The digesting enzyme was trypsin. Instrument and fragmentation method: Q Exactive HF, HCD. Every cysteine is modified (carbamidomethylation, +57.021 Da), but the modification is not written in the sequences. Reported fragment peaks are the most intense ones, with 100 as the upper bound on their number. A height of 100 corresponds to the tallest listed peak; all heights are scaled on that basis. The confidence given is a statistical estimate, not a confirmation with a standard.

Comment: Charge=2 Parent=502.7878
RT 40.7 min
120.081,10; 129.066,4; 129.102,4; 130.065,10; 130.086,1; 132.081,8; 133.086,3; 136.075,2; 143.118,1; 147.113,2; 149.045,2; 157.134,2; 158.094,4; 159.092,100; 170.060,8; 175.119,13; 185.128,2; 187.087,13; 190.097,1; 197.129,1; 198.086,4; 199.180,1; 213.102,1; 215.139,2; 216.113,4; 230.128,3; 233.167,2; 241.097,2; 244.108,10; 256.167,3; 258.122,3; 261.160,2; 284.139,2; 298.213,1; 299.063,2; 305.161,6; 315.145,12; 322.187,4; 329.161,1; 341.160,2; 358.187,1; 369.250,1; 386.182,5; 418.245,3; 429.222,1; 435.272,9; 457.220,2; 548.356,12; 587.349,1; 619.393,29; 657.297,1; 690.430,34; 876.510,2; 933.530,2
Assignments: 175.119: y1; 322.187: y2; 435.272: y3; 548.356: y4; 619.393: y5; 690.430: y6; 876.510: y7; 933.530: y8; 129.066: b2; 315.145: b3; 386.182: b4; 457.220: b5; 158.094: y1-NH3; 305.161: y2-NH3; 418.245: y3-NH3; 358.187: a4; 429.222: a5; 157.134: internal AI-CO; 185.128: internal AI; 216.113: internal GW-CO; 230.128: internal WA-CO; 233.167: internal IF-CO; 244.108: internal GW; 256.167: internal AAI; 258.122: internal WA; 261.160: internal IF; 298.213: internal AII; 329.161: internal WAA; 369.250: internal AAII; 120.081: F immonium; 159.092: W immonium
ID: AGWAAIIFR
Conf.: very strong, 99%
Modified residues: none
Intensity explained: 80%